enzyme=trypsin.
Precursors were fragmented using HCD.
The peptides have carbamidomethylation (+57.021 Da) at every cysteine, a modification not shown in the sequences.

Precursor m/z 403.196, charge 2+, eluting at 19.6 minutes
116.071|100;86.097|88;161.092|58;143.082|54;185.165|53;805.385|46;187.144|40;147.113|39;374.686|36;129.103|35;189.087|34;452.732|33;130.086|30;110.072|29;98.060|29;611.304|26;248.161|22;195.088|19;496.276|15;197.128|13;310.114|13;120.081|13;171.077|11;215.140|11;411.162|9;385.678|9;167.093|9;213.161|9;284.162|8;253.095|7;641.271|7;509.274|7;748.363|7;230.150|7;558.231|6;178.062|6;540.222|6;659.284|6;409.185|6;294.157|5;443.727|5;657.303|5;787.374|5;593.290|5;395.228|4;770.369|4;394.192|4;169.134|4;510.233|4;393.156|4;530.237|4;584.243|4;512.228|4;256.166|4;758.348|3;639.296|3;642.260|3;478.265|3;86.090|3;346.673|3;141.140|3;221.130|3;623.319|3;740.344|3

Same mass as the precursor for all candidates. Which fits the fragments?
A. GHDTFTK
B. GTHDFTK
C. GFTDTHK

Selected: A, GHDTFTK. b and y ions with a match: 12 for A, 8 for B and 4 for C.

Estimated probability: 0.99
Fragment ions: {"Imm-H": 110.072, "Imm-F": 120.081, "y1-H2O": 129.103, "y1-NH3": 130.086, "y1": 147.113, "a2": 167.093, "b2": 195.088, "y2-H2O": 230.150, "y2": 248.161, "b3": 310.114, "y6(2+)": 374.686, "b4-H2O": 393.156, "precursor-H2O(2+)": 394.192, "y3": 395.228, "b4": 411.162, "y4-H2O": 478.265, "y4": 496.276, "a5": 530.237, "b5-H2O": 540.222, "b5": 558.231, "y5-H2O": 593.290, "y5": 611.304, "b6-H2O": 641.271, "b6": 659.284, "y6": 748.363, "precursor": 805.385}